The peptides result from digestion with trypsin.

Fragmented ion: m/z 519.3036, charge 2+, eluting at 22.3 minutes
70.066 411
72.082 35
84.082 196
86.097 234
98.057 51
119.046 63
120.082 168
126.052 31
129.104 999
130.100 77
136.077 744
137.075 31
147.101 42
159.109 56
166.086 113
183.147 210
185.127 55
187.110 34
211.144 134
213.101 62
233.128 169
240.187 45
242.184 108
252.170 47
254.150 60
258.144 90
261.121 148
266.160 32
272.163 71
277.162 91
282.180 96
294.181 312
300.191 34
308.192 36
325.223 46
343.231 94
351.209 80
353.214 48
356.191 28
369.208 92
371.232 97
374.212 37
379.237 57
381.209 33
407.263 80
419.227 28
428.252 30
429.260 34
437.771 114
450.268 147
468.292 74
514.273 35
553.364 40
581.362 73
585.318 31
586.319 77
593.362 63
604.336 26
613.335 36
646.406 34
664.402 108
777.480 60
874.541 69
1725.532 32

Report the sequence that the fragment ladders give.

Neutral mass 1036.593 Da (precursor m/z 519.3036, 2+).

The y-ion series, read from the C-terminus, with a start of 19.018 (water plus a proton):
y1 166.086: +147.068 = F
y2 294.181: +128.095 = K
y3 407.263: +113.082 = L/I
y(n) 593.362: +186.099 = perhaps W, or S + V (order unknown)
y(n) 664.402: +71.040 = A
y(n) 777.480: +113.078 = L/I
y(n) 874.541: +97.061 = P
End of the y ladder to MH+: 163.06 = Y

b ladder as read from the N-terminus, with a proton (1.007) as the base:
b2 261.121: +260.114 = perhaps L/I + M(+15.99), or P + Y (order unknown)
b3 374.212: +113.091 = L/I

Putting the steps together: YPLA[186.099 Da]LKF. This is not a full sequence. Read L as L or I.

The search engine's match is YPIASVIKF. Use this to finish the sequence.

186.099: SV, 186.100 by calculation
Peptide mass: 1036.596 Da (calculated).

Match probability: 99%
Peak labels: {"y1 +F": 166.086, "y2 +K": 294.181, "y3 +I": 407.263, "y5 +SV": 593.362, "y6 +A": 664.402, "y7 +I": 777.480, "y8 +P": 874.541, "y8++": 437.771, "b2 +YP": 261.121, "b3 +I": 374.212, "y8-NH3++": 429.260, "b3-H2O": 356.191, "b5-H2O": 514.273, "b6-H2O": 613.335, "b8-NH3++": 428.252, "a2": 233.128, "internal SV-CO": 159.109, "internal PI-CO": 183.147, "internal IA": 185.127, "internal SV": 187.110, "internal PI": 211.144, "internal IK": 242.184, "internal IAS-H2O": 254.150, "internal ASV": 258.144, "internal IAS": 272.163, "internal PIA": 282.180, "internal SVI": 300.191, "internal PIAS": 369.208, "internal IASV": 371.232, "internal PIASVI": 581.362, "imm P": 70.066, "imm V": 72.082, "imm K-NH3": 84.082, "imm L/I": 86.097, "imm F": 120.082, "imm Y": 136.077}